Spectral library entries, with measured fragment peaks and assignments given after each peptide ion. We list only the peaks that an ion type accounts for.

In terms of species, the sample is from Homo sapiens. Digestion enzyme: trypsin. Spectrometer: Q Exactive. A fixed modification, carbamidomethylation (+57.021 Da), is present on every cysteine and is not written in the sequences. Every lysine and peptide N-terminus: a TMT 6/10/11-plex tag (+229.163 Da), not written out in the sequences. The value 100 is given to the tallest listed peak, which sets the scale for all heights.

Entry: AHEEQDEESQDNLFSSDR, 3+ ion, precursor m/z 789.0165
110.0709 | 16.92 (Imm-H)
120.0804 | 17.30 (Imm-F)
158.0922 | 19.09 (y1-NH3)
175.1188 | 100.00 (y1)
219.6364 | 25.09 (b2++)
227.0658 | 15.91 (int DE-H2O)
230.1701 | 40.40 (cleaved tag)
245.0766 | 17.68 (int DE)
273.2119 | 21.12 (a1)
284.1583 | 28.78 (b3++)
301.2066 | 53.39 (b1)
348.6789 | 50.44 (b4++)
410.2707 | 25.53 (a2)
412.7076 | 47.44 (b5++)
438.2656 | 94.36 (b2)
461.2166 | 18.82 (b6-H2O++)
461.7086 | 24.15 (b6-NH3++)
464.2088 | 37.60 (y4)
470.2215 | 64.51 (b6++)
534.7446 | 19.90 (b7++)
539.3145 | 17.82 (a3)
567.3082 | 72.49 (b3)
611.2779 | 48.49 (y5)
696.3507 | 61.53 (b4)
724.3602 | 23.56 (y6)
824.4084 | 20.37 (b5)
838.4048 | 40.53 (y7)
939.4330 | 34.63 (b6)
953.4314 | 24.32 (y8)
1081.4880 | 14.99 (y9)
1168.5166 | 29.36 (y10)
Match confidence: confident, 99%